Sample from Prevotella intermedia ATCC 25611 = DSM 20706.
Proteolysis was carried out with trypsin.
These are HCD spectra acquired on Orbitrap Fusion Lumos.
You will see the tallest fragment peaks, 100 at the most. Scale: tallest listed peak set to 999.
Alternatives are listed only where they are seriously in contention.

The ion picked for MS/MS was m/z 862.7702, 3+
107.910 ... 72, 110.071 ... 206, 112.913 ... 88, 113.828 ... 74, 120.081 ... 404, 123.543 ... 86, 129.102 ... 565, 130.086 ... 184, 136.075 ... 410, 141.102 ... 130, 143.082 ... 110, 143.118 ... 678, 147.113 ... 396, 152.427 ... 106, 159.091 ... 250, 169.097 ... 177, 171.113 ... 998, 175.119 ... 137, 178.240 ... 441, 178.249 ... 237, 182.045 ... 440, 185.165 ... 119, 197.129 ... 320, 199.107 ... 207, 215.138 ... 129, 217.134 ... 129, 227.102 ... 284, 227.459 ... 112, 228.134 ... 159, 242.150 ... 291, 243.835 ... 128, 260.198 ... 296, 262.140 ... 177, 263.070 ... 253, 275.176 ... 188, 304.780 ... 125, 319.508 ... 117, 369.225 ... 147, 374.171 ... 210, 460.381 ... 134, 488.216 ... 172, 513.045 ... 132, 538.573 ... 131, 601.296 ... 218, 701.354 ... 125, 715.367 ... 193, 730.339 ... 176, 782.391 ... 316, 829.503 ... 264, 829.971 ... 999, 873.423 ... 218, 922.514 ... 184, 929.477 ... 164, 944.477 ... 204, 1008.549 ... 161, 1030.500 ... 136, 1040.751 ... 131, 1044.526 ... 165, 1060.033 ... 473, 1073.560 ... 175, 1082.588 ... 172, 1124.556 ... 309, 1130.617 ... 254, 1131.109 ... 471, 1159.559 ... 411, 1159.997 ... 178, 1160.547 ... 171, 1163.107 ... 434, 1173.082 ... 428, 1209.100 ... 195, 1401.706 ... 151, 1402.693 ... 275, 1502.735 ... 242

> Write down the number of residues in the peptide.
The peptide has 22 residues.

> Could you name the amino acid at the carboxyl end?
Lysine, written K.

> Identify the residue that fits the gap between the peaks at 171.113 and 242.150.
gap=71.037; residue=alanine (A); residue mass=71.037

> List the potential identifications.
AVAPEFNIELTNKDTIDYYEIK
Estimated confidence: very high

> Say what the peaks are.
imm F 120.081, y1-H2O 129.102, y1-NH3 130.086, imm Y 136.075, a2 143.118, y1 147.113, b2 171.113, b3 242.150, y2 260.198, internal-PEF 374.171, internal-PEFN 488.216, internal-PEFNI 601.296, y11(2+) 701.354, y5 715.367, internal-PEFNIE 730.339, y19(3+) 782.391, y15(2+) 929.477, y8 1044.526, y17(2+) 1060.033, y18(2+) 1124.556, y9 1159.559, y19(2+) 1173.082, y11 1401.706, y12 1502.735